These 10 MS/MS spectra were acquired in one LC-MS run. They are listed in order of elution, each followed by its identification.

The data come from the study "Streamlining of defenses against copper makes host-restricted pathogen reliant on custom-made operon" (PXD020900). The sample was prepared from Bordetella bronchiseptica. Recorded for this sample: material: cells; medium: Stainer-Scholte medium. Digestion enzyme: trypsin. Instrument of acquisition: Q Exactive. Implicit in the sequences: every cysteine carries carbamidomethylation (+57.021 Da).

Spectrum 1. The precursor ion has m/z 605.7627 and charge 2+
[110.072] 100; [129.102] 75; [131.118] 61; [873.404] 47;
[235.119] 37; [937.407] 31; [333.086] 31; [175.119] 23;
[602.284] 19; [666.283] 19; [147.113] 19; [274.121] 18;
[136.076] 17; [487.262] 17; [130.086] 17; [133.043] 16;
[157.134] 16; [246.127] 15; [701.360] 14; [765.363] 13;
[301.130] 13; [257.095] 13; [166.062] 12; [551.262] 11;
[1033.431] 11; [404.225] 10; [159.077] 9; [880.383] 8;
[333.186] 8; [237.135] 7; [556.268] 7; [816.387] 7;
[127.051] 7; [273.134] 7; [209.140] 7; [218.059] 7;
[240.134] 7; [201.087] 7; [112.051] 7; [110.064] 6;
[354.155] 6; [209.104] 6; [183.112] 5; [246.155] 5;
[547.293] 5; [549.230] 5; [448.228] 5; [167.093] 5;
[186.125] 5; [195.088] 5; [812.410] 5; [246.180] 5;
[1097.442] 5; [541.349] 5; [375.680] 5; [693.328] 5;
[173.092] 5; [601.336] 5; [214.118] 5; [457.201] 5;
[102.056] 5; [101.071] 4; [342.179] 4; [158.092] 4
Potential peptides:
#1 LCGDVDM(+15.99)ASAR [high]
Monoisotopic mass: 1209.5118 Da
Precursor error: -0.8 ppm
Measured neutral mass: 1209.511 Da
Order taken from the database: none
Annotated peaks:
- 873.404: y9-64
- 937.407: y9
- 175.119: y1
- 666.283: y6
- 274.121: b2
- 487.262: y5-64
- 133.043: imm(C(cam))
- 246.127: a2
- 701.360: y7-64
- 765.363: y7
- 551.262: y5
- 1033.431: y10-64
- 404.225: y4
- 880.383: y8
- 333.186: y3
- 816.387: y8-64
- 246.155: y2
- 549.230: y10^2
- 1097.442: y10
- 158.092: y1-17

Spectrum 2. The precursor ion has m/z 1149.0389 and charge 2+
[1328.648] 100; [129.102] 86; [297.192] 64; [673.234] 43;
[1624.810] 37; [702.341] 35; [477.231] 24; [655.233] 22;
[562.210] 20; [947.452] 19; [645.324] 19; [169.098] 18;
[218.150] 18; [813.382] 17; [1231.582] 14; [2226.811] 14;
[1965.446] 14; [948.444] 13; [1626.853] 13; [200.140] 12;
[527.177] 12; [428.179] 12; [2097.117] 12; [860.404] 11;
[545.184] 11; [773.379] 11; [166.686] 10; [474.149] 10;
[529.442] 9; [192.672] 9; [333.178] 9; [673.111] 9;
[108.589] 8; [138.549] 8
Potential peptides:
#1 AGGDDEQPAKPGGAVSSAGPASGDKA [fairly high]
Monoisotopic mass: 2296.0567 Da
Precursor error: +2.8 ppm
Measured neutral mass: 2296.063 Da
Order taken from the database: A1-E6, P8-K10, G12-V15, P20-A21, S22-G23, K25-A26
Annotated peaks:
- 1328.648: y16
- 297.192: internal-PAK
- 673.234: b7
- 1624.810: y19
- 702.341: y8
- 477.231: y5
- 655.233: b7-18
- 947.452: y11
- 645.324: y7
- 169.098: internal-PA
- 218.150: y2
- 1231.582: y15
- 200.140: y2-18
- 527.177: b6-18
- 428.179: internal-PASGD
- 860.404: y10
- 545.184: b6
- 773.379: y9
- 333.178: y3

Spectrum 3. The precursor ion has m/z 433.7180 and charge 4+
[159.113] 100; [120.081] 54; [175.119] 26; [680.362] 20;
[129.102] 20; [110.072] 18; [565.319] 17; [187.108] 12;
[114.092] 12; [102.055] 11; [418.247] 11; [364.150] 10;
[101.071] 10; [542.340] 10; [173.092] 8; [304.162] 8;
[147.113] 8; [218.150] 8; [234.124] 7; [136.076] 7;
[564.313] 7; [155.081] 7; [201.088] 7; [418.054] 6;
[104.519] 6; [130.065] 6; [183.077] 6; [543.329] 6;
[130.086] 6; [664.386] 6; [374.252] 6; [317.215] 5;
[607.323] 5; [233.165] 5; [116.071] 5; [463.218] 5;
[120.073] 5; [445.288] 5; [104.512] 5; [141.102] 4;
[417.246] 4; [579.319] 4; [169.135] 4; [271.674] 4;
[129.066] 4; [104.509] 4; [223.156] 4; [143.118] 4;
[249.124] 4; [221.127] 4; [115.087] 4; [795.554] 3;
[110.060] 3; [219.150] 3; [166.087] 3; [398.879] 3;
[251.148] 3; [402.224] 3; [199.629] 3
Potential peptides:
#1 SVGAEFM(+15.99)HISDPAAKR [fairly high]
Monoisotopic mass: 1730.8410 Da
Precursor error: +1.1 ppm
Measured neutral mass: 1730.843 Da
Order taken from the database: S1-V2, G3-D11, A14-K15
Annotated peaks:
- 159.113: a2
- 120.081: imm(F)
- 175.119: y1
- 110.072: imm(H)
- 187.108: b2
- 102.055: imm(E)
- 101.071: internal-GA-28
- 542.340: y5
- 173.092: internal-AE-28
- 201.088: internal-AE
- 183.077: internal-AE-18
- 374.252: y3
- 445.288: y4
- 271.674: y5^2
- 129.066: internal-GA
- 223.156: internal-HI-28
- 251.148: internal-HI

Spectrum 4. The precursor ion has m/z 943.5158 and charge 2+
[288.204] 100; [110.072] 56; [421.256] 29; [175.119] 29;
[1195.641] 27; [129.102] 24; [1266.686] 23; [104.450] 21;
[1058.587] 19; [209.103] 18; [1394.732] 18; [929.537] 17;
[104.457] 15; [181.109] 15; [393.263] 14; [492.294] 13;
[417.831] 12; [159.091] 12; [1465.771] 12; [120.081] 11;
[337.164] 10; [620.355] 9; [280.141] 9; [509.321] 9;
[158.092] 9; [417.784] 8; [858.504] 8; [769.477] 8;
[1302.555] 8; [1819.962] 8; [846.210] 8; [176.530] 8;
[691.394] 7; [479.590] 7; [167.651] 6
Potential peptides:
#1 LVAHAQAHEAALTLGDLR [high]
Monoisotopic mass: 1885.0170 Da
Precursor error: +0.0 ppm
Measured neutral mass: 1885.017 Da
Order taken from the database: L1-H4, A11-D16
Annotated peaks:
- 288.204: y2
- 110.072: imm(H)
- 421.256: b4
- 175.119: y1
- 1195.641: y11
- 1266.686: y12
- 1058.587: y10
- 209.103: internal-AH
- 1394.732: y13
- 929.537: y9
- 181.109: internal-AH-28
- 393.263: a4
- 492.294: b5
- 1465.771: y14
- 337.164: internal-HAQ
- 620.355: b6
- 280.141: internal-AHA
- 158.092: y1-17
- 858.504: y8
- 691.394: b7

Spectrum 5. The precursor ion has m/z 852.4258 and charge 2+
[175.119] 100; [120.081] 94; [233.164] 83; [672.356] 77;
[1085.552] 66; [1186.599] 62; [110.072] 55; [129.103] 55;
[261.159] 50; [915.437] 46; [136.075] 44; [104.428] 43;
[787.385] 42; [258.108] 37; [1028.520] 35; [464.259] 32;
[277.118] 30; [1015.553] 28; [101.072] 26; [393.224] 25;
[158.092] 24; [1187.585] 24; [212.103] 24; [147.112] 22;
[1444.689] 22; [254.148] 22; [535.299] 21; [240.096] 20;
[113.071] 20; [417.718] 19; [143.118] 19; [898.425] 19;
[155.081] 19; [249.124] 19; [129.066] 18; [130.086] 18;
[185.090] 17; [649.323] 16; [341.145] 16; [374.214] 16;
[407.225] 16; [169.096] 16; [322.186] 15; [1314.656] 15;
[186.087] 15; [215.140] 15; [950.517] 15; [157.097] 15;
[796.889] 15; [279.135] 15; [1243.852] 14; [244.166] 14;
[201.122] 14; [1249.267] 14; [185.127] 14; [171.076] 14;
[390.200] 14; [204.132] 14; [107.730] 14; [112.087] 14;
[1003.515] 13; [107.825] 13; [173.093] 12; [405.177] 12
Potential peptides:
#1 IFEQTGLQDHAAAFR [high]
Monoisotopic mass: 1702.8427 Da
Precursor error: -3.3 ppm
Measured neutral mass: 1702.837 Da
Order taken from the database: I1-F2
Annotated peaks:
- 175.119: y1
- 120.081: imm(F)
- 233.164: a2
- 672.356: y6
- 1085.552: y10
- 1186.599: y11
- 110.072: imm(H)
- 261.159: b2
- 915.437: y8
- 787.385: y7
- 258.108: internal-EQ
- 1028.520: y9
- 464.259: y4
- 277.118: internal-FE
- 101.072: imm(Q)
- 393.224: y3
- 158.092: y1-17
- 535.299: y5
- 240.096: internal-EQ-18
- 898.425: y8-17
- 249.124: internal-FE-28
- 649.323: y12-17^2
- 322.186: y2
- 1314.656: y12
- 390.200: b3
- 112.087: imm(R-17)
- 405.177: internal-FEQ

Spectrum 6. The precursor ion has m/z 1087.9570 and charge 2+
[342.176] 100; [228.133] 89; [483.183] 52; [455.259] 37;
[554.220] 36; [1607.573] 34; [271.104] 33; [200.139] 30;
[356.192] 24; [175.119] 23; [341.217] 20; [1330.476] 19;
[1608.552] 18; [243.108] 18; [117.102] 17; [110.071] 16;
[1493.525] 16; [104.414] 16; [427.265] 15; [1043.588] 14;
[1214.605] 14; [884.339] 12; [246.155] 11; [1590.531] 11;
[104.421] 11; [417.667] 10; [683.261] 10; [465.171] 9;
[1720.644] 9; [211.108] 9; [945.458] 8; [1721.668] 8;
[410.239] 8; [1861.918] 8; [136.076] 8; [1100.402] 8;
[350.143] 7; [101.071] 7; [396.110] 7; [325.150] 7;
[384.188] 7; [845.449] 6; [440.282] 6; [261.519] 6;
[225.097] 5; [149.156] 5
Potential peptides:
#1 VQNLINYDDTDSNEAPDHD [high]
Monoisotopic mass: 2173.9036 Da
Precursor error: -1.9 ppm
Measured neutral mass: 2173.899 Da
Order taken from the database: V1-Q2, T10-D11, S12-N13, P16-D17, H18-D19
Annotated peaks:
- 342.176: b3
- 228.133: b2
- 483.183: y4
- 455.259: b4
- 554.220: y5
- 1607.573: y14
- 271.104: y2
- 200.139: a2
- 356.192: internal-QNL
- 341.217: internal-NLI
- 1330.476: y12
- 243.108: internal-QN
- 110.071: imm(H)
- 1493.525: y13
- 427.265: a4
- 884.339: y8
- 1590.531: y14-17
- 683.261: y6
- 465.171: y4-18
- 1720.644: y15
- 211.108: b2-17
- 136.076: imm(Y)
- 1100.402: y10
- 350.143: internal-PDH
- 101.071: imm(Q)
- 325.150: b3-17
- 845.449: b7

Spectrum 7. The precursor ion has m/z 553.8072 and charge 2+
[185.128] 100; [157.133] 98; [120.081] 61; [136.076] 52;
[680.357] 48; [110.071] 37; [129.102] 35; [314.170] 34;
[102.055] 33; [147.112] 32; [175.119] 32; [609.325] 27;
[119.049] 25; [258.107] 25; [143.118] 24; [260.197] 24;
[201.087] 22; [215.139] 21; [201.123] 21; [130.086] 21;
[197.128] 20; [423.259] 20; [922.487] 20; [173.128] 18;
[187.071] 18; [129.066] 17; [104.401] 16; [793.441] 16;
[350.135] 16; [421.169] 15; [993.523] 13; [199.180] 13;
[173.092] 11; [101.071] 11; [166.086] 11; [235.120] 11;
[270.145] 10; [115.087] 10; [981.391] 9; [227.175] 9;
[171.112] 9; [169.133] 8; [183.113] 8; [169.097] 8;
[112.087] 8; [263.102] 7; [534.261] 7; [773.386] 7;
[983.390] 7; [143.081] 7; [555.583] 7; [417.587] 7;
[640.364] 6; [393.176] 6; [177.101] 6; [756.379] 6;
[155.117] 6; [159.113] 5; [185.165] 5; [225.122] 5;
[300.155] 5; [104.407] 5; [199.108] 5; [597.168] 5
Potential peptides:
#1 LAEIAGEYLK [high]
Monoisotopic mass: 1105.6019 Da
Precursor error: -1.9 ppm
Measured neutral mass: 1105.600 Da
Order taken from the database: G6-E7
Annotated peaks:
- 185.128: b2
- 157.133: a2
- 136.076: imm(Y)
- 680.357: y6
- 129.102: y1-18
- 314.170: b3
- 102.055: imm(E)
- 147.112: y1
- 609.325: y5
- 258.107: internal-AGE
- 260.197: y2
- 201.087: internal-AE
- 130.086: y1-17
- 423.259: y3
- 922.487: y8
- 187.071: internal-GE
- 129.066: internal-AG
- 793.441: y7
- 350.135: internal-GEY
- 421.169: internal-AGEY
- 993.523: y9
- 173.092: internal-AE-28
- 101.071: internal-AG-28

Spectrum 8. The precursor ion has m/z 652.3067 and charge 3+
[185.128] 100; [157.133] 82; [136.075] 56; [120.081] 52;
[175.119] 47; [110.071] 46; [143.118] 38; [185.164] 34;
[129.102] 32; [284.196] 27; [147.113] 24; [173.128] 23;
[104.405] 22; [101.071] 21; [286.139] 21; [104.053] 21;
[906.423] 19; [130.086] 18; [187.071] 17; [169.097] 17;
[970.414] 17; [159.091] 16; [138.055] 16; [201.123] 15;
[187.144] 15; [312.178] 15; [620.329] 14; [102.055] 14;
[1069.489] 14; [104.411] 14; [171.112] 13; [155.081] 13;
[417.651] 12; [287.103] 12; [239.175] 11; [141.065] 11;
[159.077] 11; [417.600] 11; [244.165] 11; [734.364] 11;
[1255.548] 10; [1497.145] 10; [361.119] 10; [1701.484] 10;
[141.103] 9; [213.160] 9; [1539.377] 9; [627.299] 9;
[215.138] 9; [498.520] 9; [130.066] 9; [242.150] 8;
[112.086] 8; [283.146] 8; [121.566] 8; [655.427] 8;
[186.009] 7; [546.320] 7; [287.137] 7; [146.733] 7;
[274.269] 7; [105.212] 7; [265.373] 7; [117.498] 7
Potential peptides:
#1 ALVLGDMGEVGDNGPAM(+15.99)HR [fairly high]
Monoisotopic mass: 1953.9037 Da
Precursor error: -2.8 ppm
Measured neutral mass: 1953.898 Da
Order taken from the database: A1-L2, L4-M7, G8-E9, G11-G14, P15-M17
Annotated peaks:
- 185.128: b2
- 157.133: a2
- 175.119: y1
- 110.071: imm(H)
- 284.196: b3
- 286.139: internal-LGD
- 104.053: imm(M)
- 906.423: y9-64
- 970.414: y9
- 312.178: y2
- 620.329: y6-64
- 102.055: imm(E)
- 1069.489: y10
- 734.364: y7-64
- 1255.548: y12
- 361.119: internal-GDMG
- 627.299: y5
- 112.086: imm(R-17)

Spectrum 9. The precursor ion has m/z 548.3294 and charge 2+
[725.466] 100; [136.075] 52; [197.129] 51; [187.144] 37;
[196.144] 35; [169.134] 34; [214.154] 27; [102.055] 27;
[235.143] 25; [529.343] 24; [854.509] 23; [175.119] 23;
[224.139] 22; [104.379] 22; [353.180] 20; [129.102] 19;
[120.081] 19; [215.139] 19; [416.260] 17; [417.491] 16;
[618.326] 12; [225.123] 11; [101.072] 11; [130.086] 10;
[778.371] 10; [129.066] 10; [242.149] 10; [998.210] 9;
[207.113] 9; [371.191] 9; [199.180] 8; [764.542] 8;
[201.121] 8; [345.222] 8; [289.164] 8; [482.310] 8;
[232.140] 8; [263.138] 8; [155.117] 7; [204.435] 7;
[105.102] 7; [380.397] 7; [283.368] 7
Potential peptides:
#1 QLEPVLALGR [high]
Monoisotopic mass: 1094.6448 Da
Precursor error: -0.5 ppm
Measured neutral mass: 1094.644 Da
Order taken from the database: Q1-L2, P4-V5
Annotated peaks:
- 725.466: y7
- 214.154: a2
- 102.055: imm(E)
- 529.343: y5
- 854.509: y8
- 175.119: y1
- 224.139: b2-18
- 353.180: b3-18
- 416.260: y4
- 225.123: b2-17
- 101.072: a1
- 242.149: b2
- 371.191: b3
- 345.222: y3
- 232.140: y2

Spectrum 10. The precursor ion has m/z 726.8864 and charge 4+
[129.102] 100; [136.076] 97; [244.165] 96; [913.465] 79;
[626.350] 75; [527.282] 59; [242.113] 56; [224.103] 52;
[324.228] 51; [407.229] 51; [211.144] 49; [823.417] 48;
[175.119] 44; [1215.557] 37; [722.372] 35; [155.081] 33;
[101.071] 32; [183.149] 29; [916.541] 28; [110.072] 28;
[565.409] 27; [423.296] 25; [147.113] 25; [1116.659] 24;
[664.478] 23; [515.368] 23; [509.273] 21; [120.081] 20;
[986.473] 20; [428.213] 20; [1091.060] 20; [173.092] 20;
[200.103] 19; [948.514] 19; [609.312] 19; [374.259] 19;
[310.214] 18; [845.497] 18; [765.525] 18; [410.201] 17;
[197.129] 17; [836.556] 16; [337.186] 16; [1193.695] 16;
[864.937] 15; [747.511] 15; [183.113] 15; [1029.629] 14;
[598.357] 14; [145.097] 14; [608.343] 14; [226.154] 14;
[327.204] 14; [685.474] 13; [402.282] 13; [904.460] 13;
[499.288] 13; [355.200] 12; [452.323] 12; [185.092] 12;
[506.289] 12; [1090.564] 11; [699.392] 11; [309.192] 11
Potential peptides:
#1 VPSGSVVVPGSLPSEDGSHSLACAVIVKR [high]
Monoisotopic mass: 2903.5175 Da
Precursor error: -0.3 ppm
Measured neutral mass: 2903.516 Da
Order taken from the database: V1-P2, S3-S5, P9-L12, S14-D16, G17-H19, A24-V25, V27-K28
Annotated peaks:
- 913.465: y17^2
- 626.350: b7
- 527.282: b6
- 242.113: internal-PSG
- 224.103: internal-PSG-18
- 175.119: y1
- 916.541: y8
- 110.072: imm(H)
- 1116.659: y10
- 515.368: y4
- 509.273: b6-18
- 428.213: b5
- 1091.060: y21^2 iso1
- 948.514: b11-18
- 609.312: y17^3
- 845.497: y7
- 410.201: b5-18
- 197.129: b2
- 864.937: y16^2
- 1029.629: y9
- 598.357: a7
- 608.343: b7-18
- 685.474: y6
- 402.282: y3
- 904.460: y17-18^2
- 499.288: a6
- 355.200: internal-PGSL
- 1090.564: y21^2
- 699.392: y13^2
Probable co-eluting peptide: KLPIIVTAQGGDYTSEVYPK/3 at m/z 727.06, with y1 147.113, y2 244.165, y3 407.229, b4 452.323, b5 565.409, b6 664.478, y6 722.372, b7 765.525, y7 823.417, b8 836.556, b12 1193.695, y11 1215.557